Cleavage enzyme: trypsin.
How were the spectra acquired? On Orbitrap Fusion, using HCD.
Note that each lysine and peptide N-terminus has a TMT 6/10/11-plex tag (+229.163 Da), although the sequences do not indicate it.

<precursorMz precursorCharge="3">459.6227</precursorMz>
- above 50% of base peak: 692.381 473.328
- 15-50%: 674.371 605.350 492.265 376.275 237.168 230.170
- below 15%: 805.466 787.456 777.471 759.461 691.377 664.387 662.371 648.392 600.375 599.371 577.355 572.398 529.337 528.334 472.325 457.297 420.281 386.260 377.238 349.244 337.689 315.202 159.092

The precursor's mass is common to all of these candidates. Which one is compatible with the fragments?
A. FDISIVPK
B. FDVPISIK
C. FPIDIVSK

The peptide is FDISIVPK (A). Matched fragment ions of the b and y series: 9 for A, 3 for B and 2 for C.

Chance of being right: 99%
Fragment ions:
473.328: y2
692.381: b4
674.371: b4-H2O
492.265: b2
376.275: y1
605.350: b3
237.168: y2²⁺
230.170: cleaved tag
805.466: b5
777.471: a5
787.456: b5-H2O
664.387: a4
377.238: b1
577.355: a3
572.398: y3
349.244: a1